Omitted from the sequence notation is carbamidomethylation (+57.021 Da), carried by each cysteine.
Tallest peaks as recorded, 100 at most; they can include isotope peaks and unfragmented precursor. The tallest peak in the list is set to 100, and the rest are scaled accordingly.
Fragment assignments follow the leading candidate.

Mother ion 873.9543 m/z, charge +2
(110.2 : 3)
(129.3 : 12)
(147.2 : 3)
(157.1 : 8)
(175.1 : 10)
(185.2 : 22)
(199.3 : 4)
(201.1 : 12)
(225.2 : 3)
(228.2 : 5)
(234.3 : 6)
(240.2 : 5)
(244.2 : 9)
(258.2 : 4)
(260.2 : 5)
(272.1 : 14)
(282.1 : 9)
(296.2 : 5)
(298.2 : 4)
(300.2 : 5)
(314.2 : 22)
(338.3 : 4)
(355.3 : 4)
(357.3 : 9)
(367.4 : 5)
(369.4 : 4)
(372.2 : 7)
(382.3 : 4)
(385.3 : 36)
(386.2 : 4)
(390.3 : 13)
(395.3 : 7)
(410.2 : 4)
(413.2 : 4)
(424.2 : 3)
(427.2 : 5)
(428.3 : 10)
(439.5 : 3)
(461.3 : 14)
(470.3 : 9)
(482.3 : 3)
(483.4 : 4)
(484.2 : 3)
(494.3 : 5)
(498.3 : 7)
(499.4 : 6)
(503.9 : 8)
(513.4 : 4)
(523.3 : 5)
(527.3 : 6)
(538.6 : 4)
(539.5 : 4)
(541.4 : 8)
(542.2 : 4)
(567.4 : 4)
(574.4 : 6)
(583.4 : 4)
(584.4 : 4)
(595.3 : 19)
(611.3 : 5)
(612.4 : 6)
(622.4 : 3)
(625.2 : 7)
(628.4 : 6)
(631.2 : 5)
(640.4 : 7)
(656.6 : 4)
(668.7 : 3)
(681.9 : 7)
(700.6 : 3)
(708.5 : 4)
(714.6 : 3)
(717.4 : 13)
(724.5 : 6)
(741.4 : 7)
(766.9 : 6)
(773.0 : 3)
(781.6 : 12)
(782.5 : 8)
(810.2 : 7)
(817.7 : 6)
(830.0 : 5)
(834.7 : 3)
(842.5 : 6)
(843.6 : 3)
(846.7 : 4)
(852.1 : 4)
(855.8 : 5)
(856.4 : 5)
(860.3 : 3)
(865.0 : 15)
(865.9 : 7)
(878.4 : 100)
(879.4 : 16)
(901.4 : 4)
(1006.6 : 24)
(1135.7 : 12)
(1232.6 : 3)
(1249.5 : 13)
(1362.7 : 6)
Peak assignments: 175.1 y1 | 338.3 y2 | 395.3 y3 | 494.3 y4 | 781.6 y7 | 878.4 y8 | 1006.6 y9 | 1135.7 y10 | 1249.5 y11 | 1362.7 y12 | 717.4 y13²⁺ | 185.2 b2 | 314.2 b3 | 385.3 b4 | 498.3 b5 | 612.4 b6 | 741.4 b7 | 1232.6 y11-NH3 | 296.2 b3-H2O | 357.3 a4 | 470.3 a5 | 595.3 y5 or b6-NH3 | 865.0 parent-H2O²⁺ | 386.2 b4 iso1 | 879.4 y8 iso1
Putative peptide: LAEALNEKPGETVGYR
Match confidence: 0.99
Calculated mass: 1745.8948 Da; Mass error: -0.4 ppm; Cleavages seen: 12 of 15; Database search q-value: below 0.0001; Order taken from the database: L1-A2, G10-T12

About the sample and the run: Experimental condition: organism: Salmonella enterica serovar Typhimurium; material: cells; medium: M9CA medium with glucose. Cleavage enzyme: trypsin. The instrument was Orbitrap Fusion Lumos. Expect fragment mass errors of up to 0.5 m/z.